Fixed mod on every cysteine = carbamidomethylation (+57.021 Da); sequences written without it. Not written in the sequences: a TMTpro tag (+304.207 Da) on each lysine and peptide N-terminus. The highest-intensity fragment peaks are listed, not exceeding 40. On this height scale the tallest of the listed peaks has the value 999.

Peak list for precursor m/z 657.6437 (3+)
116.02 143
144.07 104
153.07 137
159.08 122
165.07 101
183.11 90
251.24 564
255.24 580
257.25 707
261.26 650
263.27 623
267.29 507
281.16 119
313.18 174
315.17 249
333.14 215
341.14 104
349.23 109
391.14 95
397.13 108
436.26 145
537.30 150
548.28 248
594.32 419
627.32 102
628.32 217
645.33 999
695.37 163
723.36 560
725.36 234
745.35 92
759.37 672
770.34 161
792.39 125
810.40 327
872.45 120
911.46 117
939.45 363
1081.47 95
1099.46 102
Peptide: MTGESECLNPSAQSR
Probability: 99%
Precursor error: -3.3 ppm; Intensity explained: 42%; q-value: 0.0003; Order not shown by the fragments: S11-R15
Ion assignments: 159.08 [internal-TG], 436.26 [b1], 537.30 [b2], 548.28 [y5], 594.32 [b3], 627.32 [y6-H2O], 645.33 [y6], 695.37 [a4], 723.36 [b4], 759.37 [y7], 792.39 [b5-H2O], 810.40 [b5], 872.45 [y8], 939.45 [b6], 1099.46 [b7]

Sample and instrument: organism=Cricetulus griseus. enzyme=trypsin. Recorded on timsTOF Pro.